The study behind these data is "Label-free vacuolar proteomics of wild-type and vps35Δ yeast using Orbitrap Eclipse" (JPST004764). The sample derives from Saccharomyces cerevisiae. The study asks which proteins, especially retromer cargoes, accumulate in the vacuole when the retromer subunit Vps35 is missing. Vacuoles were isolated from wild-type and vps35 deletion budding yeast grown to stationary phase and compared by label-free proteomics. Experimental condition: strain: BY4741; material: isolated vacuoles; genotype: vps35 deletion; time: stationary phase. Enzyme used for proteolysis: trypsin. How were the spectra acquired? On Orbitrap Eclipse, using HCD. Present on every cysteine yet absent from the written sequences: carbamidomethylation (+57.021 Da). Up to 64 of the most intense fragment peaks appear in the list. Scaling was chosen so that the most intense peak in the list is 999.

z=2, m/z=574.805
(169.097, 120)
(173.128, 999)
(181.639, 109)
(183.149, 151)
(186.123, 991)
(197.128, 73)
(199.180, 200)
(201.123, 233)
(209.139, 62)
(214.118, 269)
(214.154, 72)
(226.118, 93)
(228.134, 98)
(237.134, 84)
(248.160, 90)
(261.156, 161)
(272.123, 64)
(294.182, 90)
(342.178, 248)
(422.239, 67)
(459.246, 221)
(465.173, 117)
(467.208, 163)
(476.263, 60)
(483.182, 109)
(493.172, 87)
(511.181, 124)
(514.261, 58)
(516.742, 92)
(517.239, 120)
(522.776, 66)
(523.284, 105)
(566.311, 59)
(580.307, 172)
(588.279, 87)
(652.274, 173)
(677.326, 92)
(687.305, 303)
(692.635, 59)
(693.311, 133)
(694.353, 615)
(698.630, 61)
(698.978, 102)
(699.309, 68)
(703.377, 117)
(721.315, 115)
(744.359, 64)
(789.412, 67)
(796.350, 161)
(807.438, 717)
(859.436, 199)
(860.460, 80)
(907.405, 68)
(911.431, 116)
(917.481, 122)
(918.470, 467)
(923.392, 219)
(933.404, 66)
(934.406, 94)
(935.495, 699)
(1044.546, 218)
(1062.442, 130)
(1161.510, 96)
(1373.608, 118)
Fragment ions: y2 +FK (294.182), y3 +Q (422.239), y4 +T (523.284), y5 +G (580.307), y6 +N (694.353), y7 +I (807.438), y8 +Q (935.495), b2 +NV (214.118), b3 +Q (342.178), y6-NH3 (677.326), y8-H2O (917.481), y8-NH3 (918.470), y8-H2O++ (459.246), a2 (186.123), internal VQ (228.134)
Proposed peptides: {"NVQINGTQFK": 0.99}
Mods: none
Formula: C50H81N15O16
Calculated mass: 1147.5986 Da
Explained intensity: 43%
Bond coverage: 7 of 9
Organism: Saccharomyces cerevisiae
Stretches of unproven order: N1-V2, F9-K10